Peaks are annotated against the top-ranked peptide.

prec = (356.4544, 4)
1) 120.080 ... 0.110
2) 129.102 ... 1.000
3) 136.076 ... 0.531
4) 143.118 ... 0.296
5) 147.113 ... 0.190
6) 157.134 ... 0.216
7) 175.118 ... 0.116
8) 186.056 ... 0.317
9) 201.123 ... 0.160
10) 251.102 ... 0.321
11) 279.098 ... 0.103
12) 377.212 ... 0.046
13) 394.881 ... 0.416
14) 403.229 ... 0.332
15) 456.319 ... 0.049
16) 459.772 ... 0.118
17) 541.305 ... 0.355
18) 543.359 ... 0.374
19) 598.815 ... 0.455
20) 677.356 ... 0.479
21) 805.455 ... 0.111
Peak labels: 175.118 [y1], 377.212 [y3], 677.356 [y6], 805.455 [y7], 403.229 [y7(2+)], 459.772 [y8(2+)], 541.305 [y9(2+)], 598.815 [y10(2+)], 251.102 [internal-DY-CO], 279.098 [internal-DY], 136.076 [imm(Y)]
Peptide call: LLDYLKGKDTTR
Match confidence: high
Modified residues: none; Theoretical neutral mass: 1421.7878 Da; Explained intensity: 49%; Bond coverage: 7 of 11; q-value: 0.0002; Taxon: Pseudomonas putida; Observed mass: 1421.788 Da

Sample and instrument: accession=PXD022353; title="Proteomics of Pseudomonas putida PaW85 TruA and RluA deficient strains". Species: Pseudomonas putida KT2440. The digestion used trypsin. MS instrument: LTQ Orbitrap XL.